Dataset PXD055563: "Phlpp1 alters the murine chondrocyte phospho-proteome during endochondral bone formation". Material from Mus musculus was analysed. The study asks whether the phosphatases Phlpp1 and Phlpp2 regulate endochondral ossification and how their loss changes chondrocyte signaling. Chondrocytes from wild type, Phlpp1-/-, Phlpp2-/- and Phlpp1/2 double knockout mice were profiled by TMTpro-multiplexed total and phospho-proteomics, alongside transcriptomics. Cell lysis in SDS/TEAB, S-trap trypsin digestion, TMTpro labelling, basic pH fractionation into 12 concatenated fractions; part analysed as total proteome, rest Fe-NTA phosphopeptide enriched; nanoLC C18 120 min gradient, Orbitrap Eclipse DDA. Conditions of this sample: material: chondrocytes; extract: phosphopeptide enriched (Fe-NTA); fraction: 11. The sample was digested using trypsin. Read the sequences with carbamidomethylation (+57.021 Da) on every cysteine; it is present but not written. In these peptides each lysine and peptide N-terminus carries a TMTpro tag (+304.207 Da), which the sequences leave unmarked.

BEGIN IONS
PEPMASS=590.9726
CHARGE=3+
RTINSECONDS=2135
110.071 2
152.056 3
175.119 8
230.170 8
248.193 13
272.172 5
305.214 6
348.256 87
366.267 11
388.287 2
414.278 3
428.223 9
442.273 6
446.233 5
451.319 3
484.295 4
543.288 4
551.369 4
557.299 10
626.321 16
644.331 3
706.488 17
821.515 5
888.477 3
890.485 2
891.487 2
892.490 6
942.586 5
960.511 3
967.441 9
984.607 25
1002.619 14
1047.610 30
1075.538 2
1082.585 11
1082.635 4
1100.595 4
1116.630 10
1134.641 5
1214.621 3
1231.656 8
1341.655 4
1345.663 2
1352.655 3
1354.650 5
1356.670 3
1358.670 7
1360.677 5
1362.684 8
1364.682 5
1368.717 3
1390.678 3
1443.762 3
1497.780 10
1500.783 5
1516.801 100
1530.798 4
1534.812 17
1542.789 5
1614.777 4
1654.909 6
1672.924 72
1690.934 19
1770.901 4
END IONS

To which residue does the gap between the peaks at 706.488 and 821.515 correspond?
Taking the difference yields 115.027, in agreement with aspartate (D), residue mass 115.027.

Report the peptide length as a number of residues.
Residues: 9.

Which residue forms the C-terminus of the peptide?
Arginine, symbol R.

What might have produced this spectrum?
* HDS(+79.97)PEDVKR (99%)

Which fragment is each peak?
Imm-H	110.071
y1+	175.119
intact tag	305.214
a1+	414.278
b1+	442.273
b2+	557.299
b3-H3PO4+	626.321
y3+	706.488
y4+	821.515
b6-H3PO4+	967.441
y6+	1047.610
y7-H3PO4+	1116.630
y8-H3PO4+	1231.656
parent+	1770.901

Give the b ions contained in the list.
b1 and b2.

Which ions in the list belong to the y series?
y1, y3, y4 and y6.

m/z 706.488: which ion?
The ion at m/z 706.488 is y3+, corresponding to the last 3 residues (VKR), charge 1+.